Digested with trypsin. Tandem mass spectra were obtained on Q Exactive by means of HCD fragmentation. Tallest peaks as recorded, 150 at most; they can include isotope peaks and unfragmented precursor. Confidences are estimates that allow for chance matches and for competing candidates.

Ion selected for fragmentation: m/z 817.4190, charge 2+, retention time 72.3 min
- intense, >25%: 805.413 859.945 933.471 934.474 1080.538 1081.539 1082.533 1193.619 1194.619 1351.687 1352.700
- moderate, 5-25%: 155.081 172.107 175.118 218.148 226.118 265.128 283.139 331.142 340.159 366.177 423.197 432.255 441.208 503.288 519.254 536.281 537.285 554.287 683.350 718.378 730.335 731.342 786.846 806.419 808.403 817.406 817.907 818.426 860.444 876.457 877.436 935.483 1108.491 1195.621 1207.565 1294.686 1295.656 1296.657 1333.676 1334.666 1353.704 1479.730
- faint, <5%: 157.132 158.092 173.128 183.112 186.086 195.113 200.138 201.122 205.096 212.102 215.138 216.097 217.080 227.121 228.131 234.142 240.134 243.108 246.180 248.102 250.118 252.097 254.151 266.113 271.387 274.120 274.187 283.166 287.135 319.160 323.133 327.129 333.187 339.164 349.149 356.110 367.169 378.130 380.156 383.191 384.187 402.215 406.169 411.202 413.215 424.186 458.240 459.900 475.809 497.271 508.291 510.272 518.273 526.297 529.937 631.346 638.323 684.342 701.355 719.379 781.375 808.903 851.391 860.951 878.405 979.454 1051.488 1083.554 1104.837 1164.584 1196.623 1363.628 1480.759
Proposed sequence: GPQGTLFGASSQAGTVR, probability 0.99
Calculated monoisotopic mass: 1632.8220 Da | Error: +0.9 ppm | Intensity explained: 73% | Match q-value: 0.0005 | Observed mass: 1632.823 Da | Order not shown by the fragments: G1-P2, G14-T15
Ions assigned: 933.471: y10 | 1080.538: y11 | 1081.539: y11 iso1 | 934.474: y10 iso1 | 1351.687: y14 | 1194.619: y12 iso1 | 1352.700: y14 iso1 | 1193.619: y12 | 805.413: y8 | 1082.533: y11 iso2 | 876.457: y9 | 226.118: internal PQ | 175.118: y1 | 536.281: b6-H2O | 283.139: b3 | 1294.686: y13 | 806.419: y8 iso1 | 155.081: b2 | 1353.704: y14 iso2 | 935.483: y10 iso2 | 1195.621: y12 iso2 | 423.197: b5-H2O | 503.288: y5 | 808.403: prec-H2O^2+ | 1479.730: y15 | 1334.666: y14-NH3 | 1333.676: y14-H2O | 441.208: b5 | 340.159: b4 | 432.255: y4 | 265.128: b3-H2O | 683.350: b7-H2O | 554.287: b6 | 537.285: b6-H2O iso1 | 718.378: y7 | 808.903: prec-H2O^2+ iso1 | 526.297: a6 | 719.379: y7 iso1 | 173.128: internal TV-CO | 631.346: y6 | 424.186: b5-NH3 | 701.355: b7 | 201.122: internal TV | 384.187: internal PQGT | 323.133: b4-NH3 | 413.215: a5 | 1196.623: y12 iso3 | 216.097: internal SQ | 215.138: internal TL | 497.271: internal PQGTL | 205.096: internal FG | 274.187: y2 | 287.135: internal QGT | 227.121: internal PQ iso1 | 186.086: internal QG | 458.240: y10-H2O^2+ | 183.112: internal TV-H2O | 266.113: b3-NH3 | 158.092: y1-NH3